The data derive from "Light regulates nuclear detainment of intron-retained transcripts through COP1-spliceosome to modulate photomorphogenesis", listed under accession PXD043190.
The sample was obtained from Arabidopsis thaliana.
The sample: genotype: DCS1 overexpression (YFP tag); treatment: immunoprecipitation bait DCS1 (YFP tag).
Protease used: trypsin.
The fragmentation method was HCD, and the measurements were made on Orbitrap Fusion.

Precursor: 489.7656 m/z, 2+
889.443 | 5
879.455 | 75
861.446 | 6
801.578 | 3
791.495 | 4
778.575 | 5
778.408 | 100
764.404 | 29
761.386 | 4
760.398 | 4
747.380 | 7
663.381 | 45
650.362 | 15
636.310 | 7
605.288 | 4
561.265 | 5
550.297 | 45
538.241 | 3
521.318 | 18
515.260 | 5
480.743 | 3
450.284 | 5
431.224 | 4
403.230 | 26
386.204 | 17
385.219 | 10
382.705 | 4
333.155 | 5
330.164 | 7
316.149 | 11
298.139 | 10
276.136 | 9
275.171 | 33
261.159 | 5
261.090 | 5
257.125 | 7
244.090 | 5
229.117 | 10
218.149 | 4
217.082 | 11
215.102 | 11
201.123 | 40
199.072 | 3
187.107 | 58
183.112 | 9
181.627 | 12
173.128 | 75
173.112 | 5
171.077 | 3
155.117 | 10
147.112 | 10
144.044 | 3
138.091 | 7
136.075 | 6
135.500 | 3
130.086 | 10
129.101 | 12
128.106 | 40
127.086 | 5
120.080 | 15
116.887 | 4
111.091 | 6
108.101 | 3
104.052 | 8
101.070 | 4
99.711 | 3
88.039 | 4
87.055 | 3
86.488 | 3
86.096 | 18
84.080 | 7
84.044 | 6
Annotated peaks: 147.112 is y1 | 218.149 is y2 | 275.171 is y3 | 403.230 is y4 | 550.297 is y5 | 663.381 is y6 | 778.408 is y7 | 879.455 is y8 | 201.123 is b2 | 316.149 is b3 | 761.386 is b7 | 129.101 is y1-H2O | 130.086 is y1-NH3 | 385.219 is y4-H2O | 386.204 is y4-NH3 | 760.398 is y7-H2O | 861.446 is y8-H2O | 431.224 is y8-H2O 2+ | 183.112 is b2-H2O | 298.139 is b3-H2O | 173.128 is a2 | 199.072 is int TD-H2O | 217.082 is int TD | 229.117 is int DL | 257.125 is int QGA | 261.159 is int LF | 276.136 is int FQ | 330.164 is int TDL | 333.155 is int FQG | 84.044 is immonium Q-NH3 | 84.080 is immonium K-NH3 | 86.096 is immonium L/I | 88.039 is immonium D | 101.070 is immonium Q | 120.080 is immonium F
Best hit: VTDLFQGAK
Probability correct: 99%
Other candidates: none
Chemical formula: C44H71N11O14
Theoretical neutral mass: 977.5182 Da
Precursor mass error: -1.6 ppm
Explained intensity: 67%
Cleavages seen: 8 of 8
Measured neutral mass: 977.517 Da
Cleavage: one end was not made by the enzyme